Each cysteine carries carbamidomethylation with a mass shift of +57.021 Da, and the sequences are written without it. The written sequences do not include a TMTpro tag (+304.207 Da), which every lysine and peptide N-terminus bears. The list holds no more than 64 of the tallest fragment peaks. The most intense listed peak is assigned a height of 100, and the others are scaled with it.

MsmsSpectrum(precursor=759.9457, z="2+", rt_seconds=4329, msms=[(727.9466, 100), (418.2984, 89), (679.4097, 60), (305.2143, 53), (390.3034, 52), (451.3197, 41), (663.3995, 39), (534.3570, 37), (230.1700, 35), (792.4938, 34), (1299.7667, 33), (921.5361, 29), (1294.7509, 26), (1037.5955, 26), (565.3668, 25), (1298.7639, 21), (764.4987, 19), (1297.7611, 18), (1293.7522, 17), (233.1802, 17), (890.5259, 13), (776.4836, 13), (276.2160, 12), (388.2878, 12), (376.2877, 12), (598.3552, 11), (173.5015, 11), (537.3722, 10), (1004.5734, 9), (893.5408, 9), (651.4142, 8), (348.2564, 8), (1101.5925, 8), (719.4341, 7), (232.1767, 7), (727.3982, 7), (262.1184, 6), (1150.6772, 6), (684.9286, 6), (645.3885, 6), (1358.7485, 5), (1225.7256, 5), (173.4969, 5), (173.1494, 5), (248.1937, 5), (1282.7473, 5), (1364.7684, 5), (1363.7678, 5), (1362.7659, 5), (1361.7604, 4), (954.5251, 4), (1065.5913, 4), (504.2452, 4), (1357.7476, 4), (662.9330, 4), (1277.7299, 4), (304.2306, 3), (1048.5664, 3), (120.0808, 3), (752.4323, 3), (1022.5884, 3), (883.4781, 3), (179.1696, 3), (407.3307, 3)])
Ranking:
1. IFNLM[Oxidation]EK (0.75)
2. IFNLEM[Oxidation]K (0.20)
Peak identities (top candidate):
451.3197,y1+
727.3982,y3+
954.5251,y5+
1101.5925,y6+
418.2984,b1+
565.3668,b2+
679.4097,b3+
792.4938,b4+
663.3995,y3-CH4SO+
776.4836,y4-CH4SO+
890.5259,y5-CH4SO+
1037.5955,y6-CH4SO+
1004.5734,b6-CH4SO+
390.3034,a1+
537.3722,a2+
651.4142,a3+
764.4987,a4+
727.9466,precursor-CH4SO++
120.0808,imm F
305.2143,whole tag

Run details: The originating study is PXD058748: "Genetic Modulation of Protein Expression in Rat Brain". The sample was taken from Rattus norvegicus. Conditions of this sample: material: whole brain. The protease used was trypsin. The peptide ions were fragmented by HCD; the mass spectrometer was Orbitrap Fusion.